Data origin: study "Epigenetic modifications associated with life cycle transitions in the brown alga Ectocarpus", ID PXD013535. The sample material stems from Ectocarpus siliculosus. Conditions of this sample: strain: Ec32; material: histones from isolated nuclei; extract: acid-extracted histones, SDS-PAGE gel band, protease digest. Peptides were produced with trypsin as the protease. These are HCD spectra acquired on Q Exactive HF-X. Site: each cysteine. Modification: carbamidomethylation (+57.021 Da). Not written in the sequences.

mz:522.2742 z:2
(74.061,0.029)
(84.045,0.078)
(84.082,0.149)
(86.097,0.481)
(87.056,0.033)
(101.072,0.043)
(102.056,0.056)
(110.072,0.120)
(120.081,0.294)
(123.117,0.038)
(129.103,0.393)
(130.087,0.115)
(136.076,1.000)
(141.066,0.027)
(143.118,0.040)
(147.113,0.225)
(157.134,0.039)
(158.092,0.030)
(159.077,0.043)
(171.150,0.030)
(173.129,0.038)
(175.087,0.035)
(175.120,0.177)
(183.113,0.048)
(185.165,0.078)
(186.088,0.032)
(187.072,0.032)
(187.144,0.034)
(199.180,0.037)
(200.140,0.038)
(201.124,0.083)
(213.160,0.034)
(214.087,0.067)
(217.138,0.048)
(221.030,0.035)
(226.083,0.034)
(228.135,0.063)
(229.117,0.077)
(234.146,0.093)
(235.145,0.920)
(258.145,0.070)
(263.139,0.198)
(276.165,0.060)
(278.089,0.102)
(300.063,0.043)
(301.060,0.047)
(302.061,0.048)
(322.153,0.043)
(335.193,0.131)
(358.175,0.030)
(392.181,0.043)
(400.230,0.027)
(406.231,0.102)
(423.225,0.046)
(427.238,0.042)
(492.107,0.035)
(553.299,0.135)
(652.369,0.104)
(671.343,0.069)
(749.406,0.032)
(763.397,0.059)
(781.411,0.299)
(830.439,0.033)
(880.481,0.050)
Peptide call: YVEVFATSK
Estimated confidence: firm
Formula: C49H74N10O15; Error: +0.3 ppm; Explained intensity: 65%; Cleavages seen: 8 of 8; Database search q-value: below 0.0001; From protein: RRM domain-containing protein (Esi_0003_0226, D7FW49); Position in protein: 521-529; Measured neutral mass: 1042.534 Da; Order taken from the database: none
Ion assignments:
| m/z | ion |
|---|---|
| 147.11 | y1 |
| 234.15 | y2 |
| 335.19 | y3 |
| 406.23 | y4 |
| 553.30 | y5 |
| 652.37 | y6 |
| 781.41 | y7 |
| 880.48 | y8 |
| 263.14 | b2 |
| 392.18 | b3 |
| 129.10 | y1-H2O |
| 130.09 | y1-NH3 |
| 763.40 | y7-H2O |
| 235.15 | a2 |
| 201.12 | int VE-CO |
| 229.12 | int VE |
| 74.06 | imm. T |
| 84.05 | imm. E-H2O |
| 84.08 | imm. K-NH3 |
| 102.06 | imm. E |
| 120.08 | imm. F |
| 136.08 | imm. Y |